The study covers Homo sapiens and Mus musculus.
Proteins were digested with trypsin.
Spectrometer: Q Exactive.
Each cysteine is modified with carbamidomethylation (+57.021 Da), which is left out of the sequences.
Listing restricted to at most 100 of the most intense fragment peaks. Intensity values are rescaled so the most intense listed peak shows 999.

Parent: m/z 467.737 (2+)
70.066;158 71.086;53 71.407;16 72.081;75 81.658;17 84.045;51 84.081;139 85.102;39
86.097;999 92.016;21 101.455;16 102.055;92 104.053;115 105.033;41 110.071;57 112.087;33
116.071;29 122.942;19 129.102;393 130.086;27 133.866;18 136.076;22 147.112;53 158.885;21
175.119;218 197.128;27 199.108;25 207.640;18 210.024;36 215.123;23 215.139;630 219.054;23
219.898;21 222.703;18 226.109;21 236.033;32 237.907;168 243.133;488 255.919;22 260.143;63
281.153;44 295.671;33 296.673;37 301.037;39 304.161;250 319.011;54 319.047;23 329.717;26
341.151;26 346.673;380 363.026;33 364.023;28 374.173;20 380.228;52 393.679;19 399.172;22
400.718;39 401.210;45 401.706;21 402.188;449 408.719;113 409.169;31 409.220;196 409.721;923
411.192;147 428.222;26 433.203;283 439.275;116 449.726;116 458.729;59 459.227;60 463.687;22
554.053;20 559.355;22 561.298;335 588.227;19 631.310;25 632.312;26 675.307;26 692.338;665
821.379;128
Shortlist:
#1 LEMKEER: 99%
Modifications: none; Bond coverage: 6 of 6; Source protein: Small kinetochore-associated protein (KNSTRN, Q9Y448); Location: 280-286; Taxon: Homo sapiens; Residues the ladder does not order: none
Peak assignments: 175.119 -> y1 +R, 304.161 -> y2 +E, 433.203 -> y3 +E, 561.298 -> y4 +K, 281.153 -> y4(2+), 692.338 -> y5 +M, 346.673 -> y5(2+), 821.379 -> y6 +E, 411.192 -> y6(2+), 243.133 -> b2 +LE, 374.173 -> b3 +M, 631.310 -> b5 +KE, 675.307 -> y5-17, 402.188 -> y6-18(2+), 215.139 -> a2, 458.729 -> prec-18(2+), 459.227 -> prec-17(2+), 260.143 -> internal MK, 84.045 -> Imm-E-18, 84.081 -> Imm-K-17, 86.097 -> Imm-L/I, 102.055 -> Imm-E, 104.053 -> Imm-M, 112.087 -> Imm-R-17